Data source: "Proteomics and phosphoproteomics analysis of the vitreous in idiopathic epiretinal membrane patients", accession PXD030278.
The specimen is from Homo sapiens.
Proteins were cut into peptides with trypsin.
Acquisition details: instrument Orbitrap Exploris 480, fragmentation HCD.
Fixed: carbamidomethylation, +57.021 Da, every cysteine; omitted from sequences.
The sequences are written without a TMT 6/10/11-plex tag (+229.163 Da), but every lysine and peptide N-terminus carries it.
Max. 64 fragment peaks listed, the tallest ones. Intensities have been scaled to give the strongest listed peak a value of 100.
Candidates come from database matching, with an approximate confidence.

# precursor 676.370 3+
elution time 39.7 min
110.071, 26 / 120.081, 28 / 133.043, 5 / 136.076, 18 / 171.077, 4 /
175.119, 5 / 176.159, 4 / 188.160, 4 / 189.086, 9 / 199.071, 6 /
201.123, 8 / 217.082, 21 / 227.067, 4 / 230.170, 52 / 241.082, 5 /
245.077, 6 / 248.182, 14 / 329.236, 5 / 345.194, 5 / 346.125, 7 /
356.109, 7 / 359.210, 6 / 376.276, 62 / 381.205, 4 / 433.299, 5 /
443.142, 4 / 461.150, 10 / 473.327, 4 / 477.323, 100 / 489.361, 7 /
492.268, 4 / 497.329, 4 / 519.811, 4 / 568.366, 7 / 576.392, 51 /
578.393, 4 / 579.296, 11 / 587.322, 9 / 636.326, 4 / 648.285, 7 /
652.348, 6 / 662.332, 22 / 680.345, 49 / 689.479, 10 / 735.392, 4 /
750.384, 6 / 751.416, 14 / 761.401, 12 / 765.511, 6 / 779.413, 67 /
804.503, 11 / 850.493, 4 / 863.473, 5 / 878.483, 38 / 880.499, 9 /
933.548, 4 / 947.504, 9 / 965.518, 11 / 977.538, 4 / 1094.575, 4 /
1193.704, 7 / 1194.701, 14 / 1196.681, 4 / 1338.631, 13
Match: DFSTVVSEEDLVTK
Reliability: near certain, 99%
Monoisotopic mass: 2026.0876 Da | Cleavages seen: 13 of 13 | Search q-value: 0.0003 | Measured neutral mass: 2026.088 Da | Termini: one end was not made by the enzyme | Order not shown by the fragments: none
Annotation:
120.081 imm F
171.077 int. ST-H2O
189.086 int. ST
199.071 int. SE-H2O
201.123 int. TV
217.082 int. SE
227.067 int. ED-H2O
230.170 cleaved tag
245.077 int. ED
345.194 b1
346.125 int. SEE
376.276 y1
461.150 int. SEED
477.323 y2
492.268 b2
576.392 y3
579.296 b3
652.348 a4
662.332 b4-H2O
680.345 b4
689.479 y4
751.416 a5
761.401 b5-H2O
779.413 b5
804.503 y5
878.483 b6
933.548 y6
947.504 b7-H2O
965.518 b7
1094.575 b8
1338.631 b10